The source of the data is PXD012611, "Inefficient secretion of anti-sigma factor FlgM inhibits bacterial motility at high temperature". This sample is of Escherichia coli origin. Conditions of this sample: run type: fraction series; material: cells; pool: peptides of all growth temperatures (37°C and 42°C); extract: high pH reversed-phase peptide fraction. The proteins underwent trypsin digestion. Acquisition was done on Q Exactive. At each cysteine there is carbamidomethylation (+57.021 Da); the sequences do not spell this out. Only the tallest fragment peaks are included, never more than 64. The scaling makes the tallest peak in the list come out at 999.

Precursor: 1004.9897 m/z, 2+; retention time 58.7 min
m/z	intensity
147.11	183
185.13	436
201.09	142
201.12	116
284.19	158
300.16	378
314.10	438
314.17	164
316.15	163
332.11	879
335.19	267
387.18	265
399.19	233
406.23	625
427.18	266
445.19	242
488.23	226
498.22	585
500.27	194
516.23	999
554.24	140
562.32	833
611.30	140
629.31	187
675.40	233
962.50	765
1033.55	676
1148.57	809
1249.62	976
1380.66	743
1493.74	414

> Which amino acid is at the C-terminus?
The residue is lysine (K).

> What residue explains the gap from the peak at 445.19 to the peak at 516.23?
Difference 71.04, in line with alanine (A) (residue mass 71.04).

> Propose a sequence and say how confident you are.
  ESDLALMTN[Deamidated]AGTEIGVASTK	almost certain

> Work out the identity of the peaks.
b5 516.23, y13 1249.62, b3 332.11, y6 562.32, y12 1148.57, y10 962.50, y14 1380.66, y11 1033.55, y4 406.23, b5-H2O 498.22, b3-H2O 314.10, internal-LA 185.13, y15 1493.74, internal-DLA 300.16, y3 335.19, b4-H2O 427.18, internal-SDLA 387.18, b4 445.19, y7 675.40, a5 488.23, b6 629.31, y1 147.11, internal-SDL 316.15, b6-H2O 611.30

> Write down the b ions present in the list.
b3, b4, b5 and b6.